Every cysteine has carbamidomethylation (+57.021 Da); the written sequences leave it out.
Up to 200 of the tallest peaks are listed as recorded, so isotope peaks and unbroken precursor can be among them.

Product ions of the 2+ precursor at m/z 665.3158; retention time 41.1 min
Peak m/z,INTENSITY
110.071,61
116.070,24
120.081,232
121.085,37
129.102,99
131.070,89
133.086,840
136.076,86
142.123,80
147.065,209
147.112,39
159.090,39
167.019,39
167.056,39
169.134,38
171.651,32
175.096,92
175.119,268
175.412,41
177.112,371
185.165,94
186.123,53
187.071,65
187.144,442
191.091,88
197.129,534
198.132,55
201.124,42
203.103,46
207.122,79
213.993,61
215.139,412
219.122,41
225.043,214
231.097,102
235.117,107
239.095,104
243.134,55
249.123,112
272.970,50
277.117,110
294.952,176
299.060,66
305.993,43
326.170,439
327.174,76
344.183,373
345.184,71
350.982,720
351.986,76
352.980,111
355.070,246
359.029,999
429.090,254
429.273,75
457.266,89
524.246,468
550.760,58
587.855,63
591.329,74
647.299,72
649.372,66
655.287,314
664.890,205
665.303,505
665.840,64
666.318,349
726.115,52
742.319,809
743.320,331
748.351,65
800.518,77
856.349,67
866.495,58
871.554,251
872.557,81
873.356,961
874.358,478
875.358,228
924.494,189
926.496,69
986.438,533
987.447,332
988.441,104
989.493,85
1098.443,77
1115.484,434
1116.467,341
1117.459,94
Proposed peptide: LTEIMSMGYER (confidence 0.99)
PTMs: none
Molecular formula: C56H92N14O19S2
Theoretical neutral mass: 1328.6105 Da
Explained intensity: 46%
Bonds covered: 7 of 10
Source protein: UV excision repair protein RAD23 homolog A (RAD23A, P54725)
Measured neutral mass: 1328.617 Da
Peaks accounted for: 175.119 is y1+ +R, 524.246 is y4+ +GYE, 655.287 is y5+ +M, 742.319 is y6+ +S, 873.356 is y7+ +M, 986.438 is y8+ +I, 1115.484 is y9+ +E, 215.139 is b2+ +LT, 344.183 is b3+ +E, 457.266 is b4+ +I, 197.129 is b2-H2O+, 326.170 is b3-H2O+, 187.144 is a2+, 429.273 is a4+, 203.103 is int(TE-CO), 231.097 is int(TE), 243.134 is int(EI), 136.076 is immonium Y, 198.132 is b2-H2O+ isotope, 327.174 is b3-H2O+ isotope, 345.184 is b3+ isotope, 743.320 is y6+ isotope, 874.358 is y7+ isotope, 875.358 is y7+ 2nd isotope, 987.447 is y8+ isotope

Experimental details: Origin (species): Homo sapiens. Fragmentation mode: HCD.